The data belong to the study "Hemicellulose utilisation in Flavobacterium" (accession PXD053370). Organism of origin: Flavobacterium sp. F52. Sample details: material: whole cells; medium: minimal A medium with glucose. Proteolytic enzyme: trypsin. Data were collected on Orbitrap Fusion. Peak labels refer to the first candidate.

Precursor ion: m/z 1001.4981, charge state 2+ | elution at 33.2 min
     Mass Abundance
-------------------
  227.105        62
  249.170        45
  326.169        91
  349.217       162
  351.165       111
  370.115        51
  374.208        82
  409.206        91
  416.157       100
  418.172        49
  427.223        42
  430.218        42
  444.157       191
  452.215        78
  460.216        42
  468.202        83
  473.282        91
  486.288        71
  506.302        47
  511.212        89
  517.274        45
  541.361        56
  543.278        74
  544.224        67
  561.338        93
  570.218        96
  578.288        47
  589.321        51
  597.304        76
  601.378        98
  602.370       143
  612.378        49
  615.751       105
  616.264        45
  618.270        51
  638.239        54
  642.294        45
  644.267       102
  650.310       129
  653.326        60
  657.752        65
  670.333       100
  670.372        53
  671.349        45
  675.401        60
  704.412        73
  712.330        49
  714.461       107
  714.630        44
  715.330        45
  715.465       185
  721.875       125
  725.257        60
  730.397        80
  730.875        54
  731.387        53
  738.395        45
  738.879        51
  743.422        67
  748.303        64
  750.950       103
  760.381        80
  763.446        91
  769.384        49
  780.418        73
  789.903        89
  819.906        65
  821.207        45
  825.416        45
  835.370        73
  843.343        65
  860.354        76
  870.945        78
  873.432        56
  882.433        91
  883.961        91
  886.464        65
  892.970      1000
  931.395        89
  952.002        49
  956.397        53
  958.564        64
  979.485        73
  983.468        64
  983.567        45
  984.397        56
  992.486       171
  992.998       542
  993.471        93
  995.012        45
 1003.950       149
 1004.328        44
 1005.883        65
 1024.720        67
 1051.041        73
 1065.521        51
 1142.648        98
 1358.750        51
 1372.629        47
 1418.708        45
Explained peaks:
* 326.169 = PEV internal
* 374.208 = y3
* 416.157 = a4
* 444.157 = b4
* 473.282 = y4
* 601.378 = y5
* 644.267 = b6
* 671.349 = y12-NH3++
* 714.461 = y6
* 721.875 = y13-NH3++
* 730.397 = y13++
* 860.354 = b8
* 883.961 = y16-H2O++
* 892.970 = y16++
* 931.395 = b9
* 992.486 = prec-H2O++
* 992.998 = prec-NH3++
* 1142.648 = y10
* 1358.750 = y12
Assignment: GC(cam)PEVTSEALEDLKVQAR (prob. 0.99)
Elemental formula: C83H140N24O31S
Precursor mass error: -1.0 ppm